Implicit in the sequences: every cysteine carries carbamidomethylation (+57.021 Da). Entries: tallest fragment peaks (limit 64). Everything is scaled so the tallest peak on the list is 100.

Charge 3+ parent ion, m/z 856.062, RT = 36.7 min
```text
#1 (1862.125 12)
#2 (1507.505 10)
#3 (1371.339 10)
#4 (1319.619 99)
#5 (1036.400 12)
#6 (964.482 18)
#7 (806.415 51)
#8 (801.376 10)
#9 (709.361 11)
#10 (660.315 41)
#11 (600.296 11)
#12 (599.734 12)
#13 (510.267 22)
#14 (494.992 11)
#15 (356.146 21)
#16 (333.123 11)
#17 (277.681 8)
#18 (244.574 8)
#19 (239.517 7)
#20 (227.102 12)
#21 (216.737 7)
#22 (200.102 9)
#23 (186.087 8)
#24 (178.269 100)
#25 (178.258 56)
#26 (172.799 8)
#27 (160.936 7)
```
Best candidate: GQM[+15.9949]ESSAEAQIVPEESAPAGAPHEK
Confidence: fairly confident
Modified residues: oxidation on M3
Chemical formula: C106H168N30O42S
Share of listed intensity explained: 51%
Backbone bonds with an ion: 7 of 24
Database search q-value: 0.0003
Stretches of unproven order: G1-Q2, E4-V12, P13-E15, S16-A17, A19-A21, P22-K25
Annotation: 1319.619 is y13 | 806.415 is y8 | 660.315 is y13++ | 510.267 is y4 | 356.146 is internal PEE | 964.482 is y10 | 227.102 is internal PE | 709.361 is y7 | 333.123 is b3 | 200.102 is internal AQ | 186.087 is b2

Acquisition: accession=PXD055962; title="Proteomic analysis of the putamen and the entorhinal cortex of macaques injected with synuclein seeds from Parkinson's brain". Cleavage enzyme: trypsin. Instrument: Orbitrap Fusion Lumos (fragmentation by HCD).